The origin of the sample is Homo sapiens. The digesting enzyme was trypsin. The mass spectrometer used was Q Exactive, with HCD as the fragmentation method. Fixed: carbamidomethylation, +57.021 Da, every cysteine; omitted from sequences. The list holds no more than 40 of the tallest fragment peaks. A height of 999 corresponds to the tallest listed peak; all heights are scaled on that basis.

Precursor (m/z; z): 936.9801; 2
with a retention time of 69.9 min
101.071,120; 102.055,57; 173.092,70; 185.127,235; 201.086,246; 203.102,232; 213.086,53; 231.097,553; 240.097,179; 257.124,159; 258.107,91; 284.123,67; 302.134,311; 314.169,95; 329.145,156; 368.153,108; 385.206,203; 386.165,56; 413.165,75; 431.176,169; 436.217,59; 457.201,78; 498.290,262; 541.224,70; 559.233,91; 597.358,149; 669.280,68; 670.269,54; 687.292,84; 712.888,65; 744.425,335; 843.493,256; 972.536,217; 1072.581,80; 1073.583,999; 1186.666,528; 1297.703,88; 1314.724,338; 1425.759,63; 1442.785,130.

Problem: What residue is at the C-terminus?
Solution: Arginine (R)

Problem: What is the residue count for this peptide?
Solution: It has 16 residues.

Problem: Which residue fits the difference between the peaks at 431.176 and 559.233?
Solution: Gap of 128.057 observed, consistent with residue mass 128.059 for glutamine (Q).

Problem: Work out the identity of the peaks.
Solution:
185.127	y1 +R[Label:13C(6)15N(4)]
314.169	y2 +E
385.206	y3 +A
498.290	y4 +L
597.358	y5 +V
744.425	y6 +F
843.493	y7 +V
972.536	y8 +E
1073.583	y9 +T
1186.666	y10 +I
1314.724	y11 +Q
1442.785	y12 +Q
231.097	b2 +TE
302.134	b3 +A
431.176	b4 +E
559.233	b5 +Q
687.292	b6 +Q
1297.703	y11-NH3
1425.759	y12-NH3
712.888	y12-H2O^2
213.086	b2-H2O
284.123	b3-H2O
413.165	b4-H2O
541.224	b5-H2O
669.280	b6-H2O
670.269	b6-NH3
203.102	a2
173.092	internal-EA-CO
201.086	internal-EA
240.097	internal-EQ-H2O
257.124	internal-QQ
258.107	internal-EQ
329.145	internal-AEQ
368.153	internal-EQQ-H2O
386.165	internal-EQQ
457.201	internal-AEQQ
101.071	imm(Q)
102.055	imm(E)

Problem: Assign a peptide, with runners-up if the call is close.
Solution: TEAEQQITEVFVLAER[Label:13C(6)15N(4)]
Match probability: 99%
Not ruled out: -

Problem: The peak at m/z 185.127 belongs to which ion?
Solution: The m/z 185.127 peak is y1, meaning the last residue (R), charge 1+.

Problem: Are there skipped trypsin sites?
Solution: No.

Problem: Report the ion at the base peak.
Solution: m/z 1073.583 is due to y9, that is, the last 9 residues (TEVFVLAER), charge 1+.

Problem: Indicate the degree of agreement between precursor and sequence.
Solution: Theoretical m/z = 936.9825, thus error = -2.6 ppm.